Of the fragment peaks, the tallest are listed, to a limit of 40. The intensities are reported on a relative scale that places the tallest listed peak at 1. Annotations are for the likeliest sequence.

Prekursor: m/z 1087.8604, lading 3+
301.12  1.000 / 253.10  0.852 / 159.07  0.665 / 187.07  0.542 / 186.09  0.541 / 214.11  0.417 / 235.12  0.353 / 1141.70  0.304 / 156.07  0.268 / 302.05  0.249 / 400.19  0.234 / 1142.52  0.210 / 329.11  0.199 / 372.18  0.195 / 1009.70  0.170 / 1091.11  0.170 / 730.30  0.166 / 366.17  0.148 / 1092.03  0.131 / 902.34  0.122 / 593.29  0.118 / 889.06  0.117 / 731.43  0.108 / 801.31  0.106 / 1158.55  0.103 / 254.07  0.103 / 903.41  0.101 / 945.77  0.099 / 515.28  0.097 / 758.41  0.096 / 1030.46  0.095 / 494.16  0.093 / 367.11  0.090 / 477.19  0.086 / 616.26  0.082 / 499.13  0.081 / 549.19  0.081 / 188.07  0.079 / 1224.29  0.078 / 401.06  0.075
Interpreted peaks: b3+ 301.12, y2+ 253.10, a2+ 159.07, b2+ 187.07, y2-H2O+ 235.12, y19++ 1141.70, y1+ 156.07, b4+ 400.19, a4+ 372.18, y17++ 1009.70, y18++ 1091.11, y6+ 730.30, y3+ 366.17, y8+ 902.34, y5+ 593.29, y7+ 801.31, y10+ 1158.55, b5+ 515.28, y13++ 758.41, y9+ 1030.46, y4+ 494.16, y4-NH3+ 477.19, b6+ 616.26, b4+ 13C 401.06
Plausible peptides:
- SVNVDTSNYTYELFLEEVQQTAHVQLPH | near certain
Elemental formula: C145H217N37O49
Theoretical neutral mass: 3260.5626 Da
Precursor error: -1.0 ppm
Share of listed intensity explained: 70%
Bond coverage: 19 of 27
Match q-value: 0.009
Protein's organism: Drosophila melanogaster
Precursor neutral mass: 3260.559 Da

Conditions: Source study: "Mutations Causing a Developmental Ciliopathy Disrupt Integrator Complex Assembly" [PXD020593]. The study's record names Drosophila melanogaster and Homo sapiens. The digestion used trypsin. MS used: Orbitrap Fusion. MS2 resolution: low (0.5 m/z tolerance).